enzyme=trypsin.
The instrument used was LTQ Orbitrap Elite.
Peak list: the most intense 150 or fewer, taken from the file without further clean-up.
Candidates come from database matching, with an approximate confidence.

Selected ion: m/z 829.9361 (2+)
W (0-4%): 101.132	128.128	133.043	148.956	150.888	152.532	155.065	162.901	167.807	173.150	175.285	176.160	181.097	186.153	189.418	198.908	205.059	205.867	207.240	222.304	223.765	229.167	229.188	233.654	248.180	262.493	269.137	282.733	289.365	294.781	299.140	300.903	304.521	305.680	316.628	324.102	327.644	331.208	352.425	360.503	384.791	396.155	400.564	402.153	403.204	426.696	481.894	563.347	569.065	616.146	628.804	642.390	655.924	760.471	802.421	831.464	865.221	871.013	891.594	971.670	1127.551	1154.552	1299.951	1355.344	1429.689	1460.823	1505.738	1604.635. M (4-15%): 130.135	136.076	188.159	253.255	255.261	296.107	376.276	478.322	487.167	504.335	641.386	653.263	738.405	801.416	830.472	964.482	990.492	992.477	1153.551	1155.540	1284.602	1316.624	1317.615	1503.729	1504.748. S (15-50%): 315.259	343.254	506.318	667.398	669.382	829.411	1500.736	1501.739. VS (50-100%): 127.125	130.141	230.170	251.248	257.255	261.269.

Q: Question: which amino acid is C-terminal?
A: Lysine, written K.

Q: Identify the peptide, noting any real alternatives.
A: [TMT6plex]-LYYC[Carbamidomethyl]YYQK[TMT6plex] - 0.99

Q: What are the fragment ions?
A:
230.170,cleaved tag
130.141,tag reporter
127.125,tag reporter
343.254,b1+
506.318,b2+
315.259,a1+
669.382,b3+
667.398,y3+
136.076,Y immonium
964.482,a5+
376.276,y1+
641.386,a3+
990.492,y5+
1153.551,y6+
504.335,y2+
487.167,int. YYC[Carbamidomethyl]
992.477,b5+
1316.624,y7+
1155.540,b6+
130.135,tag reporter
478.322,a2+
128.128,tag reporter
1127.551,a6+
133.043,C(cam) immonium
1154.552,y6+ iso1
642.390,a3+ iso1

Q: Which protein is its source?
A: Apextrin-like protein (apelB, G0YL86), residues 209 to 216.

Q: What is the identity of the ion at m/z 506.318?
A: For m/z 506.318, the assignment is b2+: the first 2 residues (LY), charge 1+.

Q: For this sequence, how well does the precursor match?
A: Expected m/z 829.9363; deviation -0.2 ppm.